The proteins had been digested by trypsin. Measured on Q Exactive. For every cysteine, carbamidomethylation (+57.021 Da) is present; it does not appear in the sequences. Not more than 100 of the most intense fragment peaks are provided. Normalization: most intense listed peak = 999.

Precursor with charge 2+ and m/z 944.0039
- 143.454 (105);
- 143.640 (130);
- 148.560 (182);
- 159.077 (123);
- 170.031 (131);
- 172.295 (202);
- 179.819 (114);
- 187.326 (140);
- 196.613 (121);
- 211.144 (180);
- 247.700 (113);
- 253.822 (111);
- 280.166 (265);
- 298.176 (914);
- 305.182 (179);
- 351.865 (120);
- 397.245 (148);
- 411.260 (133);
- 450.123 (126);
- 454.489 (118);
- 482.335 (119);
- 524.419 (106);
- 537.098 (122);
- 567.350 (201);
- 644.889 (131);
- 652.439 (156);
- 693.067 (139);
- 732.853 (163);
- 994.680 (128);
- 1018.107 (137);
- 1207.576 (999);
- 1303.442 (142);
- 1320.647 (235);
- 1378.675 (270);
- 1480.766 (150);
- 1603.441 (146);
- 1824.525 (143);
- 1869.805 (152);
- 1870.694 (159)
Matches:
1) LPSLVGLPDSLDMMLTGK [0.90]
Modifications: none; Theoretical neutral mass: 1885.9893 Da; Error: +2.1 ppm; Matched intensity: 45%; Precursor neutral mass: 1885.993 Da
Annotation:
159.077 internal-TG
211.144 b2
280.166 b3-H2O
298.176 b3
305.182 y3
397.245 internal-PSLV
411.260 b4
567.350 b6
1207.576 y11
1320.647 y12